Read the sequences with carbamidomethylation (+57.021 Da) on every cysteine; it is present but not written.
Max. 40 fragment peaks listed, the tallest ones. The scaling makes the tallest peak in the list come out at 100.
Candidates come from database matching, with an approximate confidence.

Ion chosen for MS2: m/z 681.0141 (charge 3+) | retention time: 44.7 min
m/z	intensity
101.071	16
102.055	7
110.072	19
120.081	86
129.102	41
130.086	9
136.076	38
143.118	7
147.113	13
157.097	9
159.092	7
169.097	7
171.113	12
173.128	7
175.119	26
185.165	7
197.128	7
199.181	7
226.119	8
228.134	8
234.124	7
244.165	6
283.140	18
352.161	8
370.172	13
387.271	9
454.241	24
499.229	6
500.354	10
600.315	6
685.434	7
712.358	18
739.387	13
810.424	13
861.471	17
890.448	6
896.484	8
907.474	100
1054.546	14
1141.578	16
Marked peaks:
mz,ion
907.474,y8+
120.081,F immonium
129.102,a2+
175.119,y1+
454.241,y8++
110.072,H immonium
712.358,y13++
283.140,PGQ internal
1141.578,y10+
101.071,Q immonium
1054.546,y9+
739.387,y6+
370.172,SPGQ internal
810.424,y7+
171.113,GL internal
157.097,b2+
228.134,LN internal
169.097,PA internal
143.118,GL-CO internal
890.448,y8-NH3+
600.315,b6-H2O+
Candidates, best first:
- VGLNFSPGQSFPAS[+27.9949]QAHLR, 35%
Precursor neutral mass: 2040.020 Da

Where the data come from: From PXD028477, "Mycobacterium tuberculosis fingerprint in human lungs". Species listed for the study: Homo sapiens and Mycobacterium tuberculosis H37Rv. Sample details: material: exhaled breath condensate; extract: total protein, trypsin digest. The digestion used trypsin. The mass spectrometer was Q Exactive HF-X.